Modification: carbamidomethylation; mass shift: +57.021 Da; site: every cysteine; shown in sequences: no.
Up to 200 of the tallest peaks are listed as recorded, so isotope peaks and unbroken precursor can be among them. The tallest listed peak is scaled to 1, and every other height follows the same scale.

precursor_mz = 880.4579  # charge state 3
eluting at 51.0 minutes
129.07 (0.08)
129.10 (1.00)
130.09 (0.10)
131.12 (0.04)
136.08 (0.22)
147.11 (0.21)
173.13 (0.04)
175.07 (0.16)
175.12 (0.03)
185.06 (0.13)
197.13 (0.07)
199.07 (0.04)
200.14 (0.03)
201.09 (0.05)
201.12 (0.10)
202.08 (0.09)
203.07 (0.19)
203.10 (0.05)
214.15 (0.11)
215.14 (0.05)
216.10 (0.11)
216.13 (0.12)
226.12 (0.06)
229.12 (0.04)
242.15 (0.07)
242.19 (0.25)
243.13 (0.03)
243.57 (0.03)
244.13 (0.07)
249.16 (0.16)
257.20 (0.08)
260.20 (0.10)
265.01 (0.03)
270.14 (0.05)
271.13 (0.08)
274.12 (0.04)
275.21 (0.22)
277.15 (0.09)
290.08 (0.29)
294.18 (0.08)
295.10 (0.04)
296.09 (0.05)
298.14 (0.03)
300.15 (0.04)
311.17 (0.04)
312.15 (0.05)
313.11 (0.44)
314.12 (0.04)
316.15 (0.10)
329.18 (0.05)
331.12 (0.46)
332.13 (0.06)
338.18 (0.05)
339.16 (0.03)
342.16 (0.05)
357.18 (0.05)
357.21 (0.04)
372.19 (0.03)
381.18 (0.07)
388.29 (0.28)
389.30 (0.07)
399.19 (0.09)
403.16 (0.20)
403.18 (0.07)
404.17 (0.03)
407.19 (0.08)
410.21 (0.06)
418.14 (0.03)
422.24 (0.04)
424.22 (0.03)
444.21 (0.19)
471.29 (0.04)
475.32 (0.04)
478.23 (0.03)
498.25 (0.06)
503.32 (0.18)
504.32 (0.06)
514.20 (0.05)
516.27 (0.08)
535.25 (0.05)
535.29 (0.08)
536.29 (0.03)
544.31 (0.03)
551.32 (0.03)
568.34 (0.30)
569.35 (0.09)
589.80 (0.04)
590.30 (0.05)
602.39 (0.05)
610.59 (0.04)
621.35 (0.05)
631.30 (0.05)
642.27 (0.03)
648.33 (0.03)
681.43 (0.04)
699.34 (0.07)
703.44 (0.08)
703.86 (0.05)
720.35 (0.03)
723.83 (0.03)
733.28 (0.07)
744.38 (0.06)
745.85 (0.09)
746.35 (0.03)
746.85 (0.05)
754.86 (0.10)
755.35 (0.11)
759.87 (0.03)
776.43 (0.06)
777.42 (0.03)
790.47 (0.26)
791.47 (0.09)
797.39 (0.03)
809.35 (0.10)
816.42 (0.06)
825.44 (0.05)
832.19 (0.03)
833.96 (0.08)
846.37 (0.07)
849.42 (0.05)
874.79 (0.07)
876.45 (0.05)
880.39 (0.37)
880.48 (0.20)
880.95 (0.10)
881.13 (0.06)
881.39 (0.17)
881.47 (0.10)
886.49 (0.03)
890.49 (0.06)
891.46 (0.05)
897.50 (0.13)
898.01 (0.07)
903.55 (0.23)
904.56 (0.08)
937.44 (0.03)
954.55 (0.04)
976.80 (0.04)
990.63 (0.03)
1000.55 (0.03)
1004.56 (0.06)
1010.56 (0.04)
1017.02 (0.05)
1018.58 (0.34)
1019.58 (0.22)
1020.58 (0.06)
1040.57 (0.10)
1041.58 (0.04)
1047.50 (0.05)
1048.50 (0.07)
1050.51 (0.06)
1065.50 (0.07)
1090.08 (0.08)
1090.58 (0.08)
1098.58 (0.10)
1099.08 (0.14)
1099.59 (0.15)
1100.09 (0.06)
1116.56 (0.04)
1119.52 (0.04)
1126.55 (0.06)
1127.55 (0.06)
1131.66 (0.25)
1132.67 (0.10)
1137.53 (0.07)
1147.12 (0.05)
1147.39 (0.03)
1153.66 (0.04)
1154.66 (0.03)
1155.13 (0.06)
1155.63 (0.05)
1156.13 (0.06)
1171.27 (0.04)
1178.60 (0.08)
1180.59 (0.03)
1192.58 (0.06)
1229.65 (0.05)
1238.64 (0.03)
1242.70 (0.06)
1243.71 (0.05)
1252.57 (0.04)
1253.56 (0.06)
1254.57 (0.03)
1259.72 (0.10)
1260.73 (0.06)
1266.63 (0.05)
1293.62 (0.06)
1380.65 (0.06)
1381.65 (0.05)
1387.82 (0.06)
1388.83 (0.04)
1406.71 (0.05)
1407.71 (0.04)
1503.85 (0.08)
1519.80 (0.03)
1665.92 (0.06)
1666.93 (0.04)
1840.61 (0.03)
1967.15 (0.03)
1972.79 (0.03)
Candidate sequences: {"DSQICELKYDKQIDLSTVDLKK": "99%"}
Monoisotopic mass: 2638.3524 Da | Precursor error: -0.2 ppm | Matched intensity: 62% | Backbone bonds with an ion: 19 of 21 | Taxon: Homo sapiens | Residues the ladder does not order: D1-S2, C5-E6
Annotated peaks: y1 147.11, y2 275.21, y3 388.29, y4 503.32, y5 602.39, y6 703.44, y7 790.47, y8 903.55, y9 1018.58, y10 1131.66, y11 1259.72, y12 1387.82, y14 1665.92, y15^2 897.50, y18^2 1098.58, y19^2 1155.13, b2 203.07, b3 331.12, b4 444.21, b6 733.28, b7 846.37, b9 1137.53, b10 1252.57, b11 1380.65, b12^2 754.86, b19^2 1126.55, y1-18 129.10, y1-17 130.09, y2-18 257.20, y9-18 1000.55, y11-17 1242.70, y11-18^2 621.35, y18-17^2 1090.08, b2-18 185.06, b3-18 313.11, b9-18 1119.52, b12-18^2 745.85, a2 175.07, precursor-17^3 874.79, int(LS-28) 173.13, int(LS) 201.12, int(QI-28) 214.15, int(EL-28) 215.14, int(SQ) 216.10, int(DK-28) 216.13, int(ID) 229.12, int(QI) 242.15, int(LK) 242.19, int(EL) 243.13, int(DK) 244.13, int(IC) 274.12, int(CE) 290.08, int(DLS-18) 298.14, int(SQI-18) 311.17, int(DLS) 316.15, int(SQI) 329.18, int(QID) 357.18, int(DLK) 357.21, int(DKQ) 372.19, int(ICE) 403.16, int(STVD) 403.18, int(KYD) 407.19, int(YDKQ) 535.25, int(KYDK) 535.29, imm Y 136.08, b3-18+i 314.12, b3+i 332.13, y3+i 389.30, int(ICE)+i 404.17, y4+i 504.32, int(KYDK)+i 536.29, b12-18^2+i 746.35, b12-18^2+2i 746.85, b12^2+i 755.35, y7+i 791.47, y15^2+i 898.01, y8+i 904.56, y9+i 1019.58, y9+2i 1020.58, y18-17^2+i 1090.58, y18^2+i 1099.08, y18^2+2i 1099.59, y18^2+3i 1100.09, y10+i 1132.67, y19^2+i 1155.63, y19^2+2i 1156.13, y11-17+i 1243.71, b10+i 1253.56, b10+2i 1254.57, y11+i 1260.73, b11+i 1381.65, y12+i 1388.83, y14+i 1666.93

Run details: Species sampled: Homo sapiens. Recorded for this sample: clinical group: histologically normal; time: fetal; material: ovary; extract: basic reversed-phase peptide fractionation; method: basic reversed-phase fractionation, LTQ Orbitrap Elite; fraction: 09. Enzymatic digestion was performed using trypsin. Acquired with HCD fragmentation.